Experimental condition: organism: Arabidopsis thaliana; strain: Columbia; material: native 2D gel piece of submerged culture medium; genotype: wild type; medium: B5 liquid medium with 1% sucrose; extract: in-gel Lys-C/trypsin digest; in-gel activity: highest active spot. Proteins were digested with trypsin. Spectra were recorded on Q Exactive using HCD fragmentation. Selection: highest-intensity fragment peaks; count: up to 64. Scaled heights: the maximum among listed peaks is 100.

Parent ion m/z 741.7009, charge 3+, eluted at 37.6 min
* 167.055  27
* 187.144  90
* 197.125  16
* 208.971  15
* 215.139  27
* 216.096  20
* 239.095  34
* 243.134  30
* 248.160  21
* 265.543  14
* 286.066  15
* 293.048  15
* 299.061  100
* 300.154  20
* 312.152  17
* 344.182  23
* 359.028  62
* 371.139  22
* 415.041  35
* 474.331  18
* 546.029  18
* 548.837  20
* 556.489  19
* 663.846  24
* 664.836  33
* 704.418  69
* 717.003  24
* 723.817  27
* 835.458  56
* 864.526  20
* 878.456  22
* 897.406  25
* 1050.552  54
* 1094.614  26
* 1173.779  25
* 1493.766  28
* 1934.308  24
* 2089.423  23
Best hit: TLEYNEFYLSQMTELLTK (0.90)
Modifications: none | Molecular formula: C101H155N21O33S | Theoretical neutral mass: 2222.0817 Da | Explained intensity: 37% | Bond coverage: 8 of 17 | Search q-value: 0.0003
Peak assignments:
187.144  a2
197.125  b2-H2O
215.139  b2
248.160  y2
344.182  b3
474.331  y4
663.846  y11++
704.418  y6
835.458  y7
897.406  b7
1050.552  y9